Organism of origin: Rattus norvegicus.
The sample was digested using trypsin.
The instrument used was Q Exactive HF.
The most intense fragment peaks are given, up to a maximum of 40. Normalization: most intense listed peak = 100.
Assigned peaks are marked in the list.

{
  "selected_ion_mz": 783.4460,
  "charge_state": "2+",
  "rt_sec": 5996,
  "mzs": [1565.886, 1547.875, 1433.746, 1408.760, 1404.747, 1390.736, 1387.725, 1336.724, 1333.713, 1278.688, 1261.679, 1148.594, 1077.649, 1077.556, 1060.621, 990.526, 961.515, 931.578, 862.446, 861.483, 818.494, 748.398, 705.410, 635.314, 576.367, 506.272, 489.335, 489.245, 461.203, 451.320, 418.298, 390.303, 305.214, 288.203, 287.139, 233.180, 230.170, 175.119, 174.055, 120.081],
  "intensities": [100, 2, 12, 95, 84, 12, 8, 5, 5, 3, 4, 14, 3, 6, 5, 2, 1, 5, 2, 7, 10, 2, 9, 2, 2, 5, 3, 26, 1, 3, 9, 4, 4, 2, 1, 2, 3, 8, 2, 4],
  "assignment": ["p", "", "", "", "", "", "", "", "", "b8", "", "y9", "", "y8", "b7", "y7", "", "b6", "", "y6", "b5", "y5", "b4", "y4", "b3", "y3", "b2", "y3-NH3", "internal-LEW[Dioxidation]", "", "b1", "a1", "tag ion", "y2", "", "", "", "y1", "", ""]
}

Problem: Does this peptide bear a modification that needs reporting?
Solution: Yes; a TMTpro tag on the N-terminus and dioxidation on W8.

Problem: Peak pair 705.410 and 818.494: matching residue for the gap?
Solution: Taking the difference yields 113.084, in agreement with leucine or isoleucine (L/I), residue mass 113.084.

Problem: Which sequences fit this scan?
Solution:
* [TMTpro]-LASELLEW[Dioxidation]IR (probable, 90%)

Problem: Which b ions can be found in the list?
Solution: b1, b2, b3, b4, b5, b6, b7 and b8.

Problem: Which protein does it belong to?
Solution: Actinin alpha 2 (Actn2, A0A8I6ARF4), residues 363 to 372 (other genes whose proteins hold it: 1).

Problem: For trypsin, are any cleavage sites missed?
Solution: Missed cleavages: none.

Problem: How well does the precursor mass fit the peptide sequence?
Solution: Taking 783.4466 as the calculated m/z, the error equals -0.7 ppm.